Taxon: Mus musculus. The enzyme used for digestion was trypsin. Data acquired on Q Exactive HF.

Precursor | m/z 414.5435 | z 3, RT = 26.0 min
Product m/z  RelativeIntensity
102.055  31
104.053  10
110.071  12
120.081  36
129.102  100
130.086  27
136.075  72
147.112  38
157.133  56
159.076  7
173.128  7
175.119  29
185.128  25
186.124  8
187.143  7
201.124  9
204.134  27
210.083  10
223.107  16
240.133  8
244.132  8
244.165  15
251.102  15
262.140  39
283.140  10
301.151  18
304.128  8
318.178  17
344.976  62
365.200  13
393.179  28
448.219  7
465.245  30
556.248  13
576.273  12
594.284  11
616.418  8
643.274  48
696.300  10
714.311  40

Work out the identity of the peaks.
y1 +K	147.112
y2 +G	204.134
y3 +N	318.178
y4 +F	465.245
y5 +E	594.284
y1-18	129.102
y1-17	130.086
y2-18	186.124
y3-17	301.151
y4-17	448.219
y5-18	576.273
immonium E	102.055
immonium F	120.081
immonium Y	136.075

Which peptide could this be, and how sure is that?
IKENYEFNGK
Confidence: 99%
Other contenders: none in contention

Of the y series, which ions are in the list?
y1, y2, y3, y4 and y5.

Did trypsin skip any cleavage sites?
Yes, 1; the enzyme did not cut after K2.

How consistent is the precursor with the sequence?
Error -0.1 ppm vs. calculated m/z 414.5435.